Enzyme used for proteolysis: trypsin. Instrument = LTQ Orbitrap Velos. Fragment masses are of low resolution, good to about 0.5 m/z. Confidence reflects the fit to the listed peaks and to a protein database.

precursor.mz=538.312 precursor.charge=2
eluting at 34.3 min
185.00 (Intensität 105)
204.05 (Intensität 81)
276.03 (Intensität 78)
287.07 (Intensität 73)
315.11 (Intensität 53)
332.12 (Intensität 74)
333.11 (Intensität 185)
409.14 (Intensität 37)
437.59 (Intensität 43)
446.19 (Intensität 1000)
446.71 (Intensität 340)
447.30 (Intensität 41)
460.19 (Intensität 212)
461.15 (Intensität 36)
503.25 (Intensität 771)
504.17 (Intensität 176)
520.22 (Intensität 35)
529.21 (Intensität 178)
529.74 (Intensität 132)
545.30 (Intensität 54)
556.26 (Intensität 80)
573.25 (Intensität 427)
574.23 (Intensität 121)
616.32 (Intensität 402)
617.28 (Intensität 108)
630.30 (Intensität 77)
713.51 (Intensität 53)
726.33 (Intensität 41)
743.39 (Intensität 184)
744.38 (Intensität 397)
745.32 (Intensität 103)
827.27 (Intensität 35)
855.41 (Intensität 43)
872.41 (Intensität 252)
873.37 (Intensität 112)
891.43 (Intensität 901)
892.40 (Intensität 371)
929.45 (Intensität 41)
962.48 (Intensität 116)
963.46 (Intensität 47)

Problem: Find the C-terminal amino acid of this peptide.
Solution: It is lysine (K).

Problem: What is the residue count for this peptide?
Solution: Number of residues: 10.

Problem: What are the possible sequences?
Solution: {"LAFQLGLEGK": 0.99}

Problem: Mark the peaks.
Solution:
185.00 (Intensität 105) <b2>
204.05 (Intensität 81) <y2>
276.03 (Intensität 78) <unassigned>
287.07 (Intensität 73) <unassigned>
315.11 (Intensität 53) <unassigned>
332.12 (Intensität 74) <b3>
333.11 (Intensität 185) <y3>
409.14 (Intensität 37) <unassigned>
437.59 (Intensität 43) <unassigned>
446.19 (Intensität 1000) <y4>
446.71 (Intensität 340) <y8++>
447.30 (Intensität 41) <unassigned>
460.19 (Intensität 212) <b4>
461.15 (Intensität 36) <b4 M+1>
503.25 (Intensität 771) <y5>
504.17 (Intensität 176) <y5 M+1>
520.22 (Intensität 35) <unassigned>
529.21 (Intensität 178) <parent-H2O++>
529.74 (Intensität 132) <unassigned>
545.30 (Intensität 54) <a5>
556.26 (Intensität 80) <b5-NH3>
573.25 (Intensität 427) <b5>
574.23 (Intensität 121) <b5 M+1>
616.32 (Intensität 402) <y6>
617.28 (Intensität 108) <y6 M+1>
630.30 (Intensität 77) <b6>
713.51 (Intensität 53) <unassigned>
726.33 (Intensität 41) <unassigned>
743.39 (Intensität 184) <b7>
744.38 (Intensität 397) <y7>
745.32 (Intensität 103) <y7 M+1>
827.27 (Intensität 35) <unassigned>
855.41 (Intensität 43) <b8-NH3>
872.41 (Intensität 252) <b8>
873.37 (Intensität 112) <unassigned>
891.43 (Intensität 901) <y8>
892.40 (Intensität 371) <y8 M+1>
929.45 (Intensität 41) <b9>
962.48 (Intensität 116) <y9>
963.46 (Intensität 47) <y9 M+1>

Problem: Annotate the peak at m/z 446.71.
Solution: The signal at m/z 446.71 is annotated y8++: the last 8 residues (FQLGLEGK), charge 2+.

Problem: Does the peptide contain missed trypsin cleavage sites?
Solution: No, none.